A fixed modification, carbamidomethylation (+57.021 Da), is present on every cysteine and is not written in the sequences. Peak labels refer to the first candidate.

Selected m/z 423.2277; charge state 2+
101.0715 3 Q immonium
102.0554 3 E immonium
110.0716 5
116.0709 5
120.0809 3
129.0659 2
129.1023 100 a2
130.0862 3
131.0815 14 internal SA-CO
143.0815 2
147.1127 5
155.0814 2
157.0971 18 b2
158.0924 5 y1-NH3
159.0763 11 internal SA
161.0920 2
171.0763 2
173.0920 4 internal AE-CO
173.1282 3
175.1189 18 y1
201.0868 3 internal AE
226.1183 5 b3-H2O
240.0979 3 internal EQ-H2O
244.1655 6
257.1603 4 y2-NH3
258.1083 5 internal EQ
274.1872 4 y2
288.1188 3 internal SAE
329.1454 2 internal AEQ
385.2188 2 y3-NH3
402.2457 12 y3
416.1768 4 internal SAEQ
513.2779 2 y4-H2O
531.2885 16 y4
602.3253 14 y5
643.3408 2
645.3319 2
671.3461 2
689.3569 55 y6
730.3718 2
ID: GVSAEQVR
Match confidence: very strong, 99%
Close rivals: none
Modified residues: none | Chemical formula: C34H60N12O13 | Monoisotopic mass: 844.4403 Da | Cleavages seen: 6 of 7 | Observed mass: 844.441 Da

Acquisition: Source species: Synechococcus elongatus PCC 7942 = FACHB-805. The sample: strain: PCC 7942; material: isolated thylakoid membranes; genotype: wild type; medium: BG11; treatment: growth light (40 µmol photons m-2 s-1); time: 14 days. The digest was prepared with trypsin. The data come from Q Exactive.